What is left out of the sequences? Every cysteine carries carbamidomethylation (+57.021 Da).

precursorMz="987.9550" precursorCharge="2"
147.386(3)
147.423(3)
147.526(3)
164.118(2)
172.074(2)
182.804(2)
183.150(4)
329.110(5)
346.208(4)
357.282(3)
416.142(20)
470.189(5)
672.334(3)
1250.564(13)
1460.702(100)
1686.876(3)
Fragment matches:
1250.564,y10
1460.702,y12 +PI
416.142,b4
172.074,internal NG
Candidates: {"DENGVPINEENFEEAIR": "60%", "something else": "40%"}
Measured neutral mass: 1973.895 Da

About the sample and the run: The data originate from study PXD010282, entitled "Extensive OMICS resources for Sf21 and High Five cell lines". The study covers Spodoptera frugiperda and Trichoplusia ni. The peptides result from digestion with trypsin. Multiply charged fragments may be listed at their singly charged m/z, since the data were charge-deconvoluted.